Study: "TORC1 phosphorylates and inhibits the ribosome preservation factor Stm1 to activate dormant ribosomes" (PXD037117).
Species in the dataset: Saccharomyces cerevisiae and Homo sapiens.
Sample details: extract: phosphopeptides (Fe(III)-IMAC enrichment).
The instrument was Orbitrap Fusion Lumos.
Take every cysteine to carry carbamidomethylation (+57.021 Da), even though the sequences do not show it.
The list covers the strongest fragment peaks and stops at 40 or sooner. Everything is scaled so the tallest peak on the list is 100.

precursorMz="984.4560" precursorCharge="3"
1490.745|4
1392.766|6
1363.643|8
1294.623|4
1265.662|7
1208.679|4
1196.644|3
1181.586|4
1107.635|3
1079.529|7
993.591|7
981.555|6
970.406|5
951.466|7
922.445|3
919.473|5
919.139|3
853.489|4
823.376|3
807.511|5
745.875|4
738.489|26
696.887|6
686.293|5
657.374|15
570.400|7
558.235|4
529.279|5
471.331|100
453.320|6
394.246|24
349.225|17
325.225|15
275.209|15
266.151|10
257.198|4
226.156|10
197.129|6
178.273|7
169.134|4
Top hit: KPPAPPS[Phospho]PVQSQS[Phospho]PSTNWS[Phospho]PAVPVKK
Assignment confidence: 98%
Mods: phosphorylation on S7, phosphorylation on S13 and phosphorylation on S19; Elemental formula: C123H198N33O45P3; Monoisotopic mass: 2950.3432 Da; Precursor mass error: +1.0 ppm; Matched intensity: 83%; Cleavages seen: 10 of 25; Neutral mass: 2950.346 Da
Assignments: 275.209 y2+, 471.331 y4+, 570.400 y5+, 738.489 y7+, 1490.745 y13+, 745.875 y13++, 226.156 b2+, 394.246 b4+, 951.466 b9+, 1079.529 b10+, 1294.623 b12+, 257.198 y2-H2O+, 453.320 y4-H2O+, 807.511 y8-H3PO4+, 993.591 y9-H3PO4+, 1107.635 y10-H3PO4+, 1208.679 y11-H3PO4+, 1392.766 y13-H3PO4+, 696.887 y13-H3PO4++, 657.374 b7-H3PO4+, 853.489 b9-H3PO4+, 981.555 b10-H3PO4+, 1196.644 b12-H3PO4+, 169.134 int(PV-CO), 197.129 int(PV), 266.151 int(PPA), 325.225 int(PVK), 558.235 int(PPS[Phospho]PV), 686.293 int(PPS[Phospho]PVQ)